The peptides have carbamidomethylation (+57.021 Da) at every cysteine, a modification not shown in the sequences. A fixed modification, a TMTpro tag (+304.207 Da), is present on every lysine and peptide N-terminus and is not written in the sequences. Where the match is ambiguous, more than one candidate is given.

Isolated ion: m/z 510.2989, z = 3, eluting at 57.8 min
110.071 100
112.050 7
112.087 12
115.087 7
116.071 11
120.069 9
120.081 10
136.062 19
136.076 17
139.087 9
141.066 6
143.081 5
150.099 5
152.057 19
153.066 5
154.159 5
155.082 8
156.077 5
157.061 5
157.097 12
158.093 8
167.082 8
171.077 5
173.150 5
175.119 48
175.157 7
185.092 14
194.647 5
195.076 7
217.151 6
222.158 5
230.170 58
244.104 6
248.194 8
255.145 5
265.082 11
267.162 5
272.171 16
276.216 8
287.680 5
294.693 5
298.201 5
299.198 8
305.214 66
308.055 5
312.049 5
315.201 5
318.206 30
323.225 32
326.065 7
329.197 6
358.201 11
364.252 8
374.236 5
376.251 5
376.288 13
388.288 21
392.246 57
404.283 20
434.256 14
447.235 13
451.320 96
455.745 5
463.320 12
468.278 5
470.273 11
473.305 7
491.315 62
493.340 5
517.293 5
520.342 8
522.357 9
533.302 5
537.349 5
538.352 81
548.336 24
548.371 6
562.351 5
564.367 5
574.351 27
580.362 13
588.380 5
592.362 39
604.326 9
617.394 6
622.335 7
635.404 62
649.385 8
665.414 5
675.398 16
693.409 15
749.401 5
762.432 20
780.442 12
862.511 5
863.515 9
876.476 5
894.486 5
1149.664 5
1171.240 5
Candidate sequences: {"SVTTSNPSK": 0.99}
Formula: C53[13C]14H115N13[15N]4O22 | Precursor error: -0.3 ppm | Explained intensity: 43% | Cleavages seen: 8 of 8 | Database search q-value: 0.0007 | From protein: Cysteine and glycine-rich protein 3 (CSRP3, P50461)
Fragment assignments:
- 305.21: tag ion
- 318.21: y3 2+
- 364.25: a1
- 392.25: b1
- 451.32: y1
- 463.32: a2
- 473.31: b2-H2O
- 491.32: b2
- 520.34: y2-H2O
- 538.35: y2
- 564.37: a3
- 574.35: b3-H2O
- 592.36: b3
- 617.39: y3-H2O
- 635.40: y3
- 665.41: a4
- 675.40: b4-H2O
- 693.41: b4
- 762.43: b5-H2O
- 780.44: b5
- 876.48: b6-H2O
- 894.49: b6

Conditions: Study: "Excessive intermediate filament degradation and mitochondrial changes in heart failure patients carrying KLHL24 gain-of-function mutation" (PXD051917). The material is from Homo sapiens. Digestion enzyme: trypsin. Data were collected with HCD fragmentation on Orbitrap Exploris 480.